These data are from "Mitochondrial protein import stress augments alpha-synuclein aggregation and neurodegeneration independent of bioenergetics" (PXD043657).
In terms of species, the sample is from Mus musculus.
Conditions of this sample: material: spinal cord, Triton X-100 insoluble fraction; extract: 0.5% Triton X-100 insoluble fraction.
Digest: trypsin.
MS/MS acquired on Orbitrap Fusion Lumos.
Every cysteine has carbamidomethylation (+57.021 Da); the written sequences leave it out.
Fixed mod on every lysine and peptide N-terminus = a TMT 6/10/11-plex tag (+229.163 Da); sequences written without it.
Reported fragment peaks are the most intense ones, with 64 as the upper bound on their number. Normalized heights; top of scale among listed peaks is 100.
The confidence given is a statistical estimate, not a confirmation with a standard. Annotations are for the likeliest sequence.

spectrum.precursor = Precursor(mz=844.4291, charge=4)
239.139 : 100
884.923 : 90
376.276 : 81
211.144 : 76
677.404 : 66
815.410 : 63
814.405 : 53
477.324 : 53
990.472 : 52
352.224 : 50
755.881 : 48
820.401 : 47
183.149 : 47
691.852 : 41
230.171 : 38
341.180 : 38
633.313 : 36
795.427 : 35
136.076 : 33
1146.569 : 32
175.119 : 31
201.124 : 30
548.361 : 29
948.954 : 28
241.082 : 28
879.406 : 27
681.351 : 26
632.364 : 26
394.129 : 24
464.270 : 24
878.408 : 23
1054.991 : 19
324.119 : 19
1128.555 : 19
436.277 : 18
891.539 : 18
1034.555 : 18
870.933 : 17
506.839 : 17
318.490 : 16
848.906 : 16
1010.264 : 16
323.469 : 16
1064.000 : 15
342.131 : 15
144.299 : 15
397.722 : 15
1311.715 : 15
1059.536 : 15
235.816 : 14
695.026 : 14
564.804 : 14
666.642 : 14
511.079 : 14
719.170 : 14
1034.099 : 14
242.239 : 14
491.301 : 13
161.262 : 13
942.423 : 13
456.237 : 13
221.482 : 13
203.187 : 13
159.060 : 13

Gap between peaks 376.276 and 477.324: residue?
Difference 101.048, in line with threonine (T) (residue mass 101.048).

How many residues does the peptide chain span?
It contains 25 residues.

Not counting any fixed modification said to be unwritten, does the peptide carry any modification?
No, nothing to report.

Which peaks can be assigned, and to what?
136.08 -> imm Y; 230.17 -> tag ion; 376.28 -> y1; 436.28 -> a2; 464.27 -> b2; 477.32 -> y2; 548.36 -> y3; 632.36 -> b4; 633.31 -> b9-H2O++; 677.40 -> y4; 691.85 -> b10++; 755.88 -> b11++; 795.43 -> b5; 820.40 -> b12++; 884.92 -> b13++; 891.54 -> y6; 948.95 -> b14++; 990.47 -> b15-H2O++; 1054.99 -> b16-H2O++; 1059.54 -> b7; 1064.00 -> b16++; 1128.56 -> b8-H2O; 1146.57 -> b8

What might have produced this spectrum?
SFPAYYTSHVQEEQTEVEETIEATK (prob. 99%)

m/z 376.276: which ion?
Peak m/z 376.276 -> y1: the last residue (K), charge 1+.

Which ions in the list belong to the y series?
y1, y2, y3, y4 and y6.